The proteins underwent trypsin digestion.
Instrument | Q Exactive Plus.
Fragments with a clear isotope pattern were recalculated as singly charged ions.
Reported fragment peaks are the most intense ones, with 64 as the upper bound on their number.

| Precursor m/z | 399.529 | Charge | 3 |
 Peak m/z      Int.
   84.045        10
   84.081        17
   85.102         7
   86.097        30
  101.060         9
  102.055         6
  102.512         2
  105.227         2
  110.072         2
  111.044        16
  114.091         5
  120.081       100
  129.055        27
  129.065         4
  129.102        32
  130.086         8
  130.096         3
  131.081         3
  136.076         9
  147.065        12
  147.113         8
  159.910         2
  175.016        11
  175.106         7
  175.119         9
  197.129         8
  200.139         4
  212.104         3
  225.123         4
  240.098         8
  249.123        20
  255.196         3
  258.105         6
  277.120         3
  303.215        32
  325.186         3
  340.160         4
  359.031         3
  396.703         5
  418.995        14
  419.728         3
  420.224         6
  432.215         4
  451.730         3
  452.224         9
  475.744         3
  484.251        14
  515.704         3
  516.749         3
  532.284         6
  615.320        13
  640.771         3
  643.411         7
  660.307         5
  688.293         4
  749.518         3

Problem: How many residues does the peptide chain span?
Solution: Length: 9 residues.

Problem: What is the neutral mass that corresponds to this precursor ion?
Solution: M = (m/z − 1.00728) × 3 = 1195.565 Da.

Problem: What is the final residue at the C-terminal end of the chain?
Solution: Arginine [R].

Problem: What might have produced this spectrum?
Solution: FEQLM(+15.99)NDKR
Reliability: 99%

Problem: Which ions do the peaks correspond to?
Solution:
ion	m/z
y1	175.12
y2	303.22
y4	532.28
y5^2	340.16
y6^2	396.70
b2	277.12
y5-CH4SO	615.32
y7-H2O^2	451.73
y7-NH3^2	452.22
y8-NH3^2	516.75
a2	249.12
imm. E-H2O	84.05
imm. K-NH3	84.08
imm. L/I	86.10
imm. E	102.06
imm. F	120.08

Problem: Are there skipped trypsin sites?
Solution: The sequence shows 1: after K8.

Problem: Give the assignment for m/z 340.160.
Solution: For m/z 340.160, the assignment is y5^2: the last 5 residues (MNDKR), charge 2+.

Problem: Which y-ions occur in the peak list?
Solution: y1, y2, y4, y5 and y6.

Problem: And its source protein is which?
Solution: Sporulation related domain-containing protein (SAMN05444388_101282, A0A1M5G7A5), residues 38 to 46.